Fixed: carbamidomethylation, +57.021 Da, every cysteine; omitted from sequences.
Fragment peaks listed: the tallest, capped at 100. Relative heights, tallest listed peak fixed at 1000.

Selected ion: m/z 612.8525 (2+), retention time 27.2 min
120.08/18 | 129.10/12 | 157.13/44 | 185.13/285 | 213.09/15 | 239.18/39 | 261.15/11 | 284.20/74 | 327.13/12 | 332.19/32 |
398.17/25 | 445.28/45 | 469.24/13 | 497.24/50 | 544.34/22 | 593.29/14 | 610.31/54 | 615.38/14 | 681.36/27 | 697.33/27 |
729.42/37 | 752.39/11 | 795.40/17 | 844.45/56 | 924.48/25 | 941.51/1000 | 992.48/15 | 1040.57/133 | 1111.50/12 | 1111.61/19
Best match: LAVPDNAVIANK, 99%
PTMs: none
Calculated monoisotopic mass: 1223.6874 Da
Precursor mass error: +2.5 ppm
Explained intensity: 91%
Bond coverage: 10 of 11
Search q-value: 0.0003
From protein: UTP--glucose-1-phosphate uridylyltransferase (E5676_scaffold451G001650, A0A5D3BPF1)
Residues: 457-468
Protein's organism: Cucumis melo
Residues the ladder does not order: N11-K12
Fragment assignments:
129.10: y1-18
157.13: a2
185.13: b2
213.09: PD internal
261.15: y2
284.20: b3
327.13: PDN internal
332.19: y3
398.17: PDNA internal
445.28: y4
497.24: PDNAV internal
544.34: y5
593.29: b6-17
615.38: y6
681.36: b7
729.42: y7
844.45: y8
924.48: y9-17
941.51: y9
1040.57: y10
1111.61: y11

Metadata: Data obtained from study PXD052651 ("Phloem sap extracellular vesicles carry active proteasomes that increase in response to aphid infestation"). Derived from Cucumis melo var. momordica. The peptides come from proteins digested with trypsin. Data were collected on TripleTOF 5600.